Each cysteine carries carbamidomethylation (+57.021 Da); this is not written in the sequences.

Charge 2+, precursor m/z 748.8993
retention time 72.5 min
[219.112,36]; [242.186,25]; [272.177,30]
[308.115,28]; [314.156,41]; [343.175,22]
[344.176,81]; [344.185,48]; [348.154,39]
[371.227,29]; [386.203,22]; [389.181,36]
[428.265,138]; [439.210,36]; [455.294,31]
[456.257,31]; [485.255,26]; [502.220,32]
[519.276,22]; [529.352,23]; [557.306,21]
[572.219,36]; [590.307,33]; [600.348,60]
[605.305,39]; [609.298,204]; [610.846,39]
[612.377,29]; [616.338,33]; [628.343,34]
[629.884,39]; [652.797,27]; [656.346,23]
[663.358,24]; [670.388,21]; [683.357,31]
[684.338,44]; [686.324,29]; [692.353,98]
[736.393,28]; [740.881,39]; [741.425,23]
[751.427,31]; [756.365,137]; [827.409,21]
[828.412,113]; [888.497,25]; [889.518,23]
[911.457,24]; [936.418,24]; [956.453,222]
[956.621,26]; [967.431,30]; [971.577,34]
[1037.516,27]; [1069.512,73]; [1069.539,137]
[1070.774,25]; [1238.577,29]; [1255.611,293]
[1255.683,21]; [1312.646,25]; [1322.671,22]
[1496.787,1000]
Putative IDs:
1. IKWIEAFGDYVR (very strong)
PTMs: none; Chemical formula: C72H105N17O18; Monoisotopic mass: 1495.7823 Da; Error: +1.1 ppm; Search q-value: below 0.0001; Measured neutral mass: 1495.784 Da; Order not fixed by the main ion series: G8-V11
Explained peaks: {"609.298": "y(5)", "756.365": "y(6)", "827.409": "y(7)", "956.453": "y(8)", "1069.539": "y(9)", "1255.611": "y(10)", "692.353": "y(11)²⁺", "242.186": "b(2)", "428.265": "b(3)", "670.388": "b(5)", "741.425": "b(6)", "888.497": "b(7)", "1322.671": "b(11)", "1238.577": "y(10)-NH3", "683.357": "y(11)-H2O²⁺", "1496.787": "precursor", "348.154": "internal-EAF", "557.306": "internal-KWIE"}

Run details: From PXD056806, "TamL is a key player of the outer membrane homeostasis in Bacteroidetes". The sample material stems from Flavobacterium johnsoniae. Sample details: medium: CYE medium. The protease used was trypsin. The experiment used timsTOF Pro as its mass spectrometer.